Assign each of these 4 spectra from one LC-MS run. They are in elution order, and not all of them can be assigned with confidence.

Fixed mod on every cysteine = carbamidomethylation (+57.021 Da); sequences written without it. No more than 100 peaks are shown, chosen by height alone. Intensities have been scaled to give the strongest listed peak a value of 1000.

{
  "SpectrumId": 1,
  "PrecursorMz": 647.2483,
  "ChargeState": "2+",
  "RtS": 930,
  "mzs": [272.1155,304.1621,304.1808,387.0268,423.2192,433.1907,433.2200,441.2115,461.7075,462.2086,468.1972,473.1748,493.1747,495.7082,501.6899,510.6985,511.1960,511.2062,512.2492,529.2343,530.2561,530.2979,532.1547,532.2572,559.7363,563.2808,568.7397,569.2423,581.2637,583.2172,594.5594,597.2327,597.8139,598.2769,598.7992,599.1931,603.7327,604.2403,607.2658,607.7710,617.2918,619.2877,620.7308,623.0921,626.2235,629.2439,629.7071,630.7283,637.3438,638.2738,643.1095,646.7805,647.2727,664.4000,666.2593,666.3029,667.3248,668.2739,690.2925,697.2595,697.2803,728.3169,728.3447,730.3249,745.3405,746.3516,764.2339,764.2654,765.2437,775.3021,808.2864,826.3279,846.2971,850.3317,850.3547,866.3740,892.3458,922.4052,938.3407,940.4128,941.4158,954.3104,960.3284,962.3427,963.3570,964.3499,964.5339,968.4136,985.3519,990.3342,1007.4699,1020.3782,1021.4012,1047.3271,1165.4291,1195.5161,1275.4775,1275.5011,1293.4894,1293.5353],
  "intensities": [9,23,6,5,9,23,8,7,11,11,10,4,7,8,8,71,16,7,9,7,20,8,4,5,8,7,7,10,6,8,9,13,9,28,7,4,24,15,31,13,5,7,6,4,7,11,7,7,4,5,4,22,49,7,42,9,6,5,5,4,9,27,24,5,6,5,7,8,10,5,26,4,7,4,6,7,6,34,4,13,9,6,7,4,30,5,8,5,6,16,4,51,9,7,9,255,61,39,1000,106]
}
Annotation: 304.1621 [y2 +ER] | 530.2561 [y4 +PE] | 697.2595 [y5 +S(+79.97)] | 963.3570 [y7 +HE] | 1020.3782 [y8 +G] | 510.6985 [y8++] | 603.7327 [y9++ +W] | 468.1972 [b4] | 764.2339 [b6 +ES(+79.97)] | 990.3342 [b8 +PE] | 512.2492 [y4-H2O] | 728.3169 [y6-H3PO4] | 808.2864 [y6-H2O] | 433.1907 [y7-H3PO4++] | 473.1748 [y7-H2O++] | 922.4052 [y8-H3PO4] | 461.7075 [y8-H3PO4++] | 501.6899 [y8-H2O++] | 666.2593 [b6-H3PO4] | 1021.4012 [b9-H3PO4] | 962.3427 [a8] | 1293.4894 [precursor] | 462.2086 [y8-H3PO4++ isotope] | 511.1960 [y8++ isotope]
Proposed peptide: SWGHES(+79.97)PEER
Match confidence: 99%
Other candidates: nothing close
Modified residues: phosphorylation on S6
Explained intensity: 58%
Cleavages seen: 7 of 9

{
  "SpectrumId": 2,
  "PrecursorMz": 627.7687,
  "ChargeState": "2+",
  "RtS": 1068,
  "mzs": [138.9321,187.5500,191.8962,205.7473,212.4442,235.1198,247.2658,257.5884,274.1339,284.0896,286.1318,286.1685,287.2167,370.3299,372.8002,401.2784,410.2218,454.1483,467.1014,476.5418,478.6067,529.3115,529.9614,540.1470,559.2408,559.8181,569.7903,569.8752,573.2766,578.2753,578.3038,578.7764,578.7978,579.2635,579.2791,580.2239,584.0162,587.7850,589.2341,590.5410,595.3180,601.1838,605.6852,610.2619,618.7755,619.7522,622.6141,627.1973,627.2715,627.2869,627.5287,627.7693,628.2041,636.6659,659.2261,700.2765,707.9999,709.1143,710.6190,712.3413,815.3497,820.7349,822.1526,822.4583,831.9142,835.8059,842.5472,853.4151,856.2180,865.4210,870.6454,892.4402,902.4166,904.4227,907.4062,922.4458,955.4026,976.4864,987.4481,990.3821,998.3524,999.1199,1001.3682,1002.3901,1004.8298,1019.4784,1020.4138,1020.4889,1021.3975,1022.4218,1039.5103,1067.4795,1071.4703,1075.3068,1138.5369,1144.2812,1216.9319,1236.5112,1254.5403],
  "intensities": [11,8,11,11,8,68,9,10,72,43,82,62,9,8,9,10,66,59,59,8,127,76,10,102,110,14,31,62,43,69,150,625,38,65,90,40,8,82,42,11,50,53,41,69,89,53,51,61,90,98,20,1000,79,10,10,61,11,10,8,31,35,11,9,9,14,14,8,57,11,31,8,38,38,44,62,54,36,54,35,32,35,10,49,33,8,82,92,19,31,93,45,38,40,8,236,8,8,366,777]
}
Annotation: 595.3180 [y5] | 853.4151 [y8 +GSN] | 1020.4138 [y9 +S(+79.97)] | 559.2408 [y10++ +P] | 235.1198 [b2 +HP] | 922.4458 [y9-H3PO4] | 1002.3901 [y9-H2O] | 1019.4784 [y10-H3PO4] | 578.7764 [precursor-H3PO4++] | 627.7693 [precursor++] | 579.2791 [precursor-H3PO4++ isotope] | 1020.4889 [y10-H3PO4 isotope]
Proposed peptide: HPS(+79.97)GSNVSFSR
Match confidence: 85%
Other candidates: nothing close
Modified residues: phosphorylation on S3
Explained intensity: 33%
Cleavages seen: 4 of 10

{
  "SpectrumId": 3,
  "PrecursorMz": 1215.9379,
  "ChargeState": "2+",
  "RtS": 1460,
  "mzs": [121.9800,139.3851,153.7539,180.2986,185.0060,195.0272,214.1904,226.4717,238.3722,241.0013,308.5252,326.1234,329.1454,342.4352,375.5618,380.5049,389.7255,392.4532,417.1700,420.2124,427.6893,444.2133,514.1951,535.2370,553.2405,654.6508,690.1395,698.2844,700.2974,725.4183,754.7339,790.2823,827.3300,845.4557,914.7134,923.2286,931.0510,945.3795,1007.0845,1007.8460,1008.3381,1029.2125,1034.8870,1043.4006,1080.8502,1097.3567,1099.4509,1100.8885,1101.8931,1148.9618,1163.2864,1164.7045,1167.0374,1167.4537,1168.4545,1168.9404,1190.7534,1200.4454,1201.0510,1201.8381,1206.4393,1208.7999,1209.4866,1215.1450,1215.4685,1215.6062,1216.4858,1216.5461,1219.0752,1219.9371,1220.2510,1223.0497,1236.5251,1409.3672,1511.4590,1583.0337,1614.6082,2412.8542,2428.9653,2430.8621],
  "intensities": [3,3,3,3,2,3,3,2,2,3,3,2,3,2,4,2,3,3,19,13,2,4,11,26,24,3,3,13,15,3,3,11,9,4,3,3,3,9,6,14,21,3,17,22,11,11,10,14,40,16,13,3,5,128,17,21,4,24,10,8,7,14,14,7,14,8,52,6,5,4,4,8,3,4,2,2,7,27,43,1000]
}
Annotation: 420.2124 [y4] | 535.2370 [y5 +D] | 827.3300 [y7 +EY] | 1007.8460 [y18++] | 1100.8885 [y19++ +W] | 417.1700 [b3 +ETW] | 514.1951 [b4-H2O] | 2430.8621 [precursor]
Proposed peptide: ETWDTAEEDSGTDS(+79.97)EYDESGK
Match confidence: 20%
Other candidates: ETWDTAEEDSGTDSEY(+79.97)DESGK (15%); ETWDTAEEDS(+79.97)GTDSEYDESGK (10%); ETWDTAEEDSGT(+79.97)DSEYDESGK (5%)

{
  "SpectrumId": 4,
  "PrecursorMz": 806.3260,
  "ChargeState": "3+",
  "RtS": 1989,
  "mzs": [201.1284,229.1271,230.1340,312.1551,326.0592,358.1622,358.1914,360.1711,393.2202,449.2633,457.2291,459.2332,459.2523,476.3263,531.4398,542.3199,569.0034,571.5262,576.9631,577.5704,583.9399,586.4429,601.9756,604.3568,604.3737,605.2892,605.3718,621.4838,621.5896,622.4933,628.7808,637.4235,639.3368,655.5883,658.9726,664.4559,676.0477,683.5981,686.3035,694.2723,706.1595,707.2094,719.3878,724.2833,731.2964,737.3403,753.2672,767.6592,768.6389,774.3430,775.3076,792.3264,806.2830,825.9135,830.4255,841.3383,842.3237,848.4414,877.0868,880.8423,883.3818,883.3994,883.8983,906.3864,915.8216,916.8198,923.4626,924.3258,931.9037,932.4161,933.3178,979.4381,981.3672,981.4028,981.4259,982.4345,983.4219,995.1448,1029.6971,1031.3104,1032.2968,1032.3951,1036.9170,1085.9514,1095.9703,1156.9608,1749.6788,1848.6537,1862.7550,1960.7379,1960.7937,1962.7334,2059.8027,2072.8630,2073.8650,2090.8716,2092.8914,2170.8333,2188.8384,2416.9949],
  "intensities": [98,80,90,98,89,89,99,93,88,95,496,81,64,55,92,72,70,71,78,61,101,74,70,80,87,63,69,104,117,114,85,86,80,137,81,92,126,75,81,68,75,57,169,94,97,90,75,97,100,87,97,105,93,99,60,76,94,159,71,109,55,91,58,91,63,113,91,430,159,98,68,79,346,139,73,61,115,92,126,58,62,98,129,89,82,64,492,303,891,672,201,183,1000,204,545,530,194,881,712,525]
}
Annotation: 604.3737 [y5] | 719.3878 [y6 +D] | 848.4414 [y7 +E] | 924.3258 [y14++] | 1960.7379 [y15 +L] | 2059.8027 [y16 +V] | 2188.8384 [y17 +E] | 358.1622 [b3 +DIE] | 457.2291 [b4 +V] | 830.4255 [y7-H2O] | 1749.6788 [y14-H3PO4] | 915.8216 [y14-NH3++] | 1862.7550 [y15-H3PO4] | 981.4259 [y16-H3PO4++] | 2090.8716 [y17-H3PO4] | 2170.8333 [y17-H2O] | 639.3368 [b6-H2O] | 883.3994 [b8-H2O] | 605.3718 [y5 isotope]
Proposed peptide: DIEVLSEDT(+79.97)DY(+79.97)EEDEVTKK
Match confidence: 50%
Other candidates: DIEVLS(+79.97)EDTDY(+79.97)EEDEVTKK (35%); DIEVLS(+79.97)EDT(+79.97)DYEEDEVTKK (5%)

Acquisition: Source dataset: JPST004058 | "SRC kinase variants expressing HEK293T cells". The origin of the sample is Homo sapiens. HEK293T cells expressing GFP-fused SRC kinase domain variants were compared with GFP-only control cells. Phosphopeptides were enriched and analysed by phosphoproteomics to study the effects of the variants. Sample conditions: strain: HEK293T; material: cell lysate; extract: TiO2 phosphopeptide enrichment. Protein cleavage by trypsin.